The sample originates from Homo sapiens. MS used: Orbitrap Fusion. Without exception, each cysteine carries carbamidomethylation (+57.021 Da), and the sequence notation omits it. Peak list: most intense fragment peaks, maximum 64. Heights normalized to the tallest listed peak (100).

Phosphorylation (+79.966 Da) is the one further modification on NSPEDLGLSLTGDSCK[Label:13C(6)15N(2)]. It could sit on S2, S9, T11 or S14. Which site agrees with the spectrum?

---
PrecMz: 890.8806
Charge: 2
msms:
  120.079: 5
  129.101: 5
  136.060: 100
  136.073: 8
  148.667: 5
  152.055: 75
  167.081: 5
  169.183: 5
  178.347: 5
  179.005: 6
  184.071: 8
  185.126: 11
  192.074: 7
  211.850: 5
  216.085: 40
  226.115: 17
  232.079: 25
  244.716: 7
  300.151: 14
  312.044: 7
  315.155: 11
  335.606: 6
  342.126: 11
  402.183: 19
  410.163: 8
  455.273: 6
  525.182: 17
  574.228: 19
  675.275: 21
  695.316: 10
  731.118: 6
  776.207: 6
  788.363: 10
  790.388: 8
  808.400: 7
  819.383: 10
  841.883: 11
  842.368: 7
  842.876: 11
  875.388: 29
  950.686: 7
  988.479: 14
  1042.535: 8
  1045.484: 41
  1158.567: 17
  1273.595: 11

It sits on S2: NS[Phospho]PEDLGLSLTGDSCK[Label:13C(6)15N(2)]. When tested against y8 at 875.388, y10 at 1045.484 and y11 at 1158.567, the placement at S2 holds and the placement at S9 does not. Compatible with y6 at 675.275, y8 at 875.388 and y10 at 1045.484: S2. Not compatible: T11. Ion evidence (y6 at 675.275, y8 at 875.388 and y10 at 1045.484) fits S2, not S14.

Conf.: almost certain
Assignments:
315.155	y2
402.183	y3
574.228	y5
675.275	y6
788.363	y7
875.388	y8
988.479	y9
1045.484	y10
1158.567	y11
1273.595	y12
184.071	b2-H3PO4
410.163	b4-H3PO4
525.182	b5-H3PO4
841.883	p-H3PO4++
342.126	internal PED